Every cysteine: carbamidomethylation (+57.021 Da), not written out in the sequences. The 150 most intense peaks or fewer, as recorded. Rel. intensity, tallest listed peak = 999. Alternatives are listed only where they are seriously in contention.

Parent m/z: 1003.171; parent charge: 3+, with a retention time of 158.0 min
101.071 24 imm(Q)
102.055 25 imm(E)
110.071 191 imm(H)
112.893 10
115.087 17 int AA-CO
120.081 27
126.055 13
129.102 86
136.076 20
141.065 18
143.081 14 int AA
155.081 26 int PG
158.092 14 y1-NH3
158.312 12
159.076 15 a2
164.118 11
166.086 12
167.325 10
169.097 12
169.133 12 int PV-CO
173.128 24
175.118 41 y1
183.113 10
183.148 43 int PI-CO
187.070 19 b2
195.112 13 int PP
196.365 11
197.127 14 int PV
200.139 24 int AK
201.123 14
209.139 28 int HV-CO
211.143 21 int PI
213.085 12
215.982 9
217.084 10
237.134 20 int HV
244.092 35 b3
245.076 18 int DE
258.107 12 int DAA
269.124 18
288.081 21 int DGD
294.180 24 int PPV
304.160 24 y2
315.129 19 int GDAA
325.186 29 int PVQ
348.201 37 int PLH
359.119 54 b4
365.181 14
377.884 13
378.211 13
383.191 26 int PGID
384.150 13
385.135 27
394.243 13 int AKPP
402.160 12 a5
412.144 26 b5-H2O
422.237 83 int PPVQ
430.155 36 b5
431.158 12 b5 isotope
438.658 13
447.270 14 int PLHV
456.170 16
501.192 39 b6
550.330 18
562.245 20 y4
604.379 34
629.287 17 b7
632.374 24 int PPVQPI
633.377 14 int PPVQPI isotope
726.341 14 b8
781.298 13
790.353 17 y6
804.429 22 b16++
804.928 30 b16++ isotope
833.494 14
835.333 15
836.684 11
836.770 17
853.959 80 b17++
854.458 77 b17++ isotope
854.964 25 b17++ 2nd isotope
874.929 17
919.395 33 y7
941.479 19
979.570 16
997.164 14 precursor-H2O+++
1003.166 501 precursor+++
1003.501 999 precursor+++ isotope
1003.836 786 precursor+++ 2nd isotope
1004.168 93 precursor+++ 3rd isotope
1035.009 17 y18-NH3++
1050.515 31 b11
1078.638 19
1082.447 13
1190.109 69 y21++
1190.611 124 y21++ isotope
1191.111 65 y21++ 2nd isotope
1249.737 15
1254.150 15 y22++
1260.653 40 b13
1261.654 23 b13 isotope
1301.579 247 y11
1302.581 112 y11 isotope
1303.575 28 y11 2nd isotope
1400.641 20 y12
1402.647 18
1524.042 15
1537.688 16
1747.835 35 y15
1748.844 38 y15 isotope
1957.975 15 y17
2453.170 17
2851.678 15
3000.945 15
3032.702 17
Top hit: ADGDAAKPPVQPIPLHVPGIDEVEEEER
P(correct): 0.99
Alternatives: none in contention
Molecular formula: C131H207N35O46
Monoisotopic mass: 3006.4934 Da
Explained intensity: 86%
Order taken from the database: A1-D2, P9-Q11, P12-I13, P14-H16, P18-D21, V23-E24

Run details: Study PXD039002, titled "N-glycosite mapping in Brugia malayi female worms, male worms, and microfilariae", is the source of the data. Organism of origin: Brugia malayi. Sample conditions: material: whole worms; time: adult male; treatment: PNGase F deglycosylation in 18O water; extract: total tryptic peptides (no enrichment). The protein sample was treated with trypsin for digestion. The spectra were recorded on Q Exactive.